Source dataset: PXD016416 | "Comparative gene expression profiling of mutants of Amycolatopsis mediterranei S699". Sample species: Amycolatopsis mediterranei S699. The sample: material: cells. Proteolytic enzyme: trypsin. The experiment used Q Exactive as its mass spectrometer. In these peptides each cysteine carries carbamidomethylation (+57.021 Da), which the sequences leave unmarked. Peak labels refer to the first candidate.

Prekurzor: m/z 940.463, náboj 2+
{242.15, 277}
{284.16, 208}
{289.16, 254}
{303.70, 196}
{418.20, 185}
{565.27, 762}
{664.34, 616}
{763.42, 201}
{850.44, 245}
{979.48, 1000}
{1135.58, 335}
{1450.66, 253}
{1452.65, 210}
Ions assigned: [(289.16, "y2 +NR"), (418.20, "y3 +E"), (565.27, "y4 +F"), (664.34, "y5 +V"), (850.44, "y7 +SV"), (979.48, "y8 +E"), (1135.58, "y10 +GV"), (1450.66, "y13 +SNN"), (284.16, "b3-H2O"), (242.15, "internal LQ")]
Peptide: TSLQSNNGVESVVFENR - 99%
PTMs: none | Molecular formula: C78H126N24O30 | Monoisotopic mass: 1878.9072 Da | Protein: Cell division protein FtsX (RAM_06355, A0A9R0U6N7) | Order not fixed by the main ion series: T1-Q4, S5-N7, G8-V9, S11-V12, N16-R17